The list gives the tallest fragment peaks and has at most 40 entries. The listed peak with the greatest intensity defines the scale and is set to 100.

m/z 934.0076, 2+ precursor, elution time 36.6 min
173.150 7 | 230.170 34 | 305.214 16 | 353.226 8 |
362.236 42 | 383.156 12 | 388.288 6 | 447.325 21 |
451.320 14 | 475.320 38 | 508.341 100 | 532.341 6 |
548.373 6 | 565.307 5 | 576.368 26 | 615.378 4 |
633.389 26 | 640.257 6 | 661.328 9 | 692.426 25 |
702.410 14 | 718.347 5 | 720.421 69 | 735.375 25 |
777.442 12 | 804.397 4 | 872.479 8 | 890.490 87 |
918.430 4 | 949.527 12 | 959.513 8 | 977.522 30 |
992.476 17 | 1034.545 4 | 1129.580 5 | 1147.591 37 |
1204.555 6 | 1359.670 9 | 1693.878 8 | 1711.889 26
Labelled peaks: {"451.320": "y1", "508.341": "y2", "777.442": "y5", "1034.545": "y8", "362.236": "b1", "475.320": "b2", "576.368": "b3", "633.389": "b4", "720.421": "b5", "890.490": "b7", "977.522": "b8", "1147.591": "b10", "1359.670": "b12", "615.378": "b4-H2O", "702.410": "b5-H2O", "872.479": "b7-H2O", "959.513": "b8-H2O", "1129.580": "b10-H2O", "447.325": "a2", "548.373": "a3", "692.426": "a5", "949.527": "a8", "383.156": "internal P[Oxidation]GPD", "305.214": "intact tag"}
Proposed sequence: [TMTpro]-GLTGSP[Oxidation]GSP[Oxidation]GPDGK[TMTpro], 50%; alternatively other, 50%
Observed mass: 1866.001 Da

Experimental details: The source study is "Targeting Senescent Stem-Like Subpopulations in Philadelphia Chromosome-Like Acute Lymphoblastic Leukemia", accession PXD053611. Species: Mus musculus. Conditions of this sample: run type: fraction series; material: leukemia cells from xenograft; health: CRLF2-rearranged Ph-like B-cell acute lymphoblastic leukemia; treatment: ruxolitinib in vivo; extract: TiO2 phosphopeptide enrichment; mixed channels: ruxolitinib 0, 3, 7, 28, 56 days in two xenograft models; fraction: 20. Digested with trypsin. Fragment spectra were generated by HCD and measured on Q Exactive HF.